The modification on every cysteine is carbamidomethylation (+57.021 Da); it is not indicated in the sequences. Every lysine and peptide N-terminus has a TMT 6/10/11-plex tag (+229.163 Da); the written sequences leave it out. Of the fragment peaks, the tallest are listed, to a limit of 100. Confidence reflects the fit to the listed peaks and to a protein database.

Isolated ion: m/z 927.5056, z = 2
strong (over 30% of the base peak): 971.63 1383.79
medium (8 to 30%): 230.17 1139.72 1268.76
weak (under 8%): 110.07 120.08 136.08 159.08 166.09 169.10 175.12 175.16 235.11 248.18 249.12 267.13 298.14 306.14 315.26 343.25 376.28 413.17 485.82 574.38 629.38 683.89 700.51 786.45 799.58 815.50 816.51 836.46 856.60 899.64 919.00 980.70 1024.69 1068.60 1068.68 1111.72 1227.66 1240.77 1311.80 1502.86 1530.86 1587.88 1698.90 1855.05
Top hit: IKVGDPAEDFGTF (confident, 99%)
Modified residues: only the fixed ones | Formula: C80[13C]8H134N16[15N]2O25 | Intensity explained: 84% | Bonds covered: 12 of 12 | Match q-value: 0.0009 | Taxon: Homo sapiens | Observed mass: 1852.997 Da | Cleavage: one end was not made by the enzyme | Residues whose order the peaks leave open: none
Annotation:
166.09  y1
267.13  y2
343.25  b1
700.51  b2
799.58  b3
856.60  b4
971.63  b5
1068.68  b6
1139.72  b7
1268.76  b8
1383.79  b9
1530.86  b10
1587.88  b11
249.12  y2-H2O
306.14  y3-H2O
836.46  b12-NH3^2
315.26  a1
1111.72  a7
1240.77  a8
1502.86  a10
159.08  int GT
169.10  int PA
298.14  int PAE
413.17  int DPAE
629.38  int KVGD
120.08  Imm-F
230.17  tag ion

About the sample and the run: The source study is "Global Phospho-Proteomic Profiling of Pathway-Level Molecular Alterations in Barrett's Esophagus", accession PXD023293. Biological source: Homo sapiens. Sample conditions: material: esophageal biopsy; multiplexed: Barrett's esophagus, paired adjacent normal and non-Barrett's control biopsies. Digest: trypsin. For these measurements the instrument was Q Exactive HF-X. Fragments with a clear isotope pattern were recalculated as singly charged ions.